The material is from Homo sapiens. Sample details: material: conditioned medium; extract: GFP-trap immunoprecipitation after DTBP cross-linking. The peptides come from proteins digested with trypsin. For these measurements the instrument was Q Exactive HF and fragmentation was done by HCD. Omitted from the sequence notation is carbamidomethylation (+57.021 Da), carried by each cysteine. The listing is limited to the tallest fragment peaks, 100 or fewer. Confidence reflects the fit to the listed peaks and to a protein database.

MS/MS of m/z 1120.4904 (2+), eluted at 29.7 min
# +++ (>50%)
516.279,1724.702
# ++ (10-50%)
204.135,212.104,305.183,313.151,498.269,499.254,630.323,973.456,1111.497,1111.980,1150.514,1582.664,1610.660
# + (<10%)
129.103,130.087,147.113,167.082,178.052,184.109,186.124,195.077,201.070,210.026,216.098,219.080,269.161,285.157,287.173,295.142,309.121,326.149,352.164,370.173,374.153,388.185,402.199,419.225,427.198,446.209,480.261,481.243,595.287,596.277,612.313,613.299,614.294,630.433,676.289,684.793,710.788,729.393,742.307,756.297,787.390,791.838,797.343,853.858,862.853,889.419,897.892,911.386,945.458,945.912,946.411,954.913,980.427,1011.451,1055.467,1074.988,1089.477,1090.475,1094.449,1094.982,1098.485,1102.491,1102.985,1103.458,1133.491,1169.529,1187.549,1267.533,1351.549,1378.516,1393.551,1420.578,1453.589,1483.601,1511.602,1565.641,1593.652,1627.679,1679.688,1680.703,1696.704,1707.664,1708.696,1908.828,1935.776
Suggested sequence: MSLNGQRGECW(+31.99)CVNPNTGK
Chance of being right: 90%
Precursor error: +4.2 ppm; Bond coverage: 14 of 18; Protein match: Insulin-like growth factor-binding protein 2 (IGFBP2, P18065); Organism: Homo sapiens
Interpreted peaks: 129.103 is y1-H2O | 130.087 is y1-NH3 | 147.113 is y1 | 184.109 is int NP-CO | 186.124 is y2-H2O | 201.070 is b2-H2O | 204.135 is y2 | 212.104 is int NP | 216.098 is int NT | 219.080 is b2 | 285.157 is int LNG | 287.173 is y3-H2O | 295.142 is int PNT-H2O | 305.183 is y3 | 313.151 is int PNT | 326.149 is int NPN | 370.173 is int PNTG | 374.153 is int CVN | 402.199 is y4-NH3 | 419.225 is y4 | 427.198 is int NPNT | 446.209 is b4 | 498.269 is y5-H2O | 499.254 is y5-NH3 | 516.279 is y5 | 612.313 is y6-H2O | 613.299 is y6-NH3 | 630.323 is y6 | 676.289 is b11^2 | 729.393 is y7 | 756.297 is b12^2 | 787.390 is b7 | 853.858 is b14-H2O^2 | 862.853 is b14^2 | 889.419 is y8 | 897.892 is y15^2 | 911.386 is b15^2 | 945.458 is a9 | 945.912 is y16-H2O^2 | 946.411 is y16-H2O^2 13C | 954.913 is y16^2 | 973.456 is b9 | 1011.451 is y17^2 | 1089.477 is y9-H2O | 1090.475 is y9-NH3 | 1111.497 is p-H2O^2 | 1111.980 is p-NH3^2 | 1133.491 is b10 | 1267.533 is y10 | 1351.549 is b11 | 1453.589 is y12 | 1483.601 is a12 | 1511.602 is b12 | 1582.664 is a13 | 1610.660 is b13 | 1696.704 is a14 | 1707.664 is b14-NH3 | 1724.702 is b14 | 1908.828 is y16 | 1935.776 is b16